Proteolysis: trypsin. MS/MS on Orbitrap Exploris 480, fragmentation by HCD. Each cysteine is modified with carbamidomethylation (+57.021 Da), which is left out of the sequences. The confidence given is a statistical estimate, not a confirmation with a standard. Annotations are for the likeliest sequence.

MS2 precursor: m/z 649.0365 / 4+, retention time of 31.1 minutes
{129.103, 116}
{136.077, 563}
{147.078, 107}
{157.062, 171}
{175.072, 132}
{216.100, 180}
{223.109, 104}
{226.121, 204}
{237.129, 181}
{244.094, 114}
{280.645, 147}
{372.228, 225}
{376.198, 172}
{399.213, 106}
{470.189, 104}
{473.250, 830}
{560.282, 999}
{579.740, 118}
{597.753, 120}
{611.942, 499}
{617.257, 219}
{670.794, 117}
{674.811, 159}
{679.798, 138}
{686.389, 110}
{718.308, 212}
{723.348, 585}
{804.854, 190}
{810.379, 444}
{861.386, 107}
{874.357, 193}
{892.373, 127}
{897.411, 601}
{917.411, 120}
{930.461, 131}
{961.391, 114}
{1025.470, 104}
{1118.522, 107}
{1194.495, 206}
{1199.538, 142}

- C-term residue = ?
  The residue is arginine (R).

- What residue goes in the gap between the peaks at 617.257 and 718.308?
  They sit 101.051 apart, and that matches threonine (T) (residue mass 101.048).

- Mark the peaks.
  376.198 = y3 +SNR, 473.250 = y4 +P, 237.129 = y4^2, 560.282 = y5 +S, 280.645 = y5^2, 723.348 = y6 +Y, 810.379 = y7 +S, 897.411 = y8 +S, 1025.470 = y9 +Q, 1199.538 = y11 +SS, 470.189 = b4, 617.257 = b5 +F, 718.308 = b6 +T, 892.373 = b8 +SS, 1194.495 = b12, 597.753 = b12^2, 874.357 = b8-H2O, 961.391 = b9-H2O, 147.078 = internal-SS-CO, 157.062 = internal-SS-H2O, 175.072 = internal-SS, 216.100 = internal-SQ, 136.077 = imm(Y)

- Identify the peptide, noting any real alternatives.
  SNMHFTSSSTGGLSSSQSSYSPSNR (confidence 99%)